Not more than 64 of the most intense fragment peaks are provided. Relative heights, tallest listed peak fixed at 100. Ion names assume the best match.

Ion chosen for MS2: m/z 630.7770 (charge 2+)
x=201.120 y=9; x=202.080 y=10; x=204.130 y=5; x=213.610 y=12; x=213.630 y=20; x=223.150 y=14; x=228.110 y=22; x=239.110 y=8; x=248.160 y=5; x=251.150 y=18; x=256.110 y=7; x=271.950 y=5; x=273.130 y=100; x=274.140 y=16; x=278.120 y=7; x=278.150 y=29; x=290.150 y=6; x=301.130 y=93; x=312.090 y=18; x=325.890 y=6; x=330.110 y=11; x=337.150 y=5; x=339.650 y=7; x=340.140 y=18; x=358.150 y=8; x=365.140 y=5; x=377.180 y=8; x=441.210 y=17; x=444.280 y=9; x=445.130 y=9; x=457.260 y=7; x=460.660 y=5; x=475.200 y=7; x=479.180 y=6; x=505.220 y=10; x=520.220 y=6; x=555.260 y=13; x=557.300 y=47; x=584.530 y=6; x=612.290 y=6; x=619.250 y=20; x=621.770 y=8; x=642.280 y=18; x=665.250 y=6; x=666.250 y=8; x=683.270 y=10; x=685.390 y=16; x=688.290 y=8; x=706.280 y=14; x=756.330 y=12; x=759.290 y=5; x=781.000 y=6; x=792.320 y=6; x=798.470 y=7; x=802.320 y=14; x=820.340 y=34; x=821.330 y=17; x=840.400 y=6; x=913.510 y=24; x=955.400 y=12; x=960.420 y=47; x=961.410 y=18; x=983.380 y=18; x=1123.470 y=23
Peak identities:
  202.080 internal NS
  273.130 a2
  278.150 y2
  301.130 b2
  340.140 b3-H2O
  358.150 b3
  441.210 y3
  505.220 b4
  555.260 y4
  619.250 b5
  621.770 parent-H2O++
  642.280 y5
  688.290 b6-H2O
  706.280 b6
  756.330 y6
  802.320 b7-H2O
  820.340 b7
  955.400 a8
  960.420 y8
  983.380 b8
  1123.470 y9
First choice: HYGFNSNYMK
Certainty: confident, 99%
Formula: C57H77N15O16S
Share of listed intensity explained: 54%
Backbone bonds with an ion: 8 of 9
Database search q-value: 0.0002
Precursor neutral mass: 1259.539 Da

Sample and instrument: The sample was prepared from Rattus norvegicus. Proteolysis: trypsin. Data acquired on Q Exactive HF-X.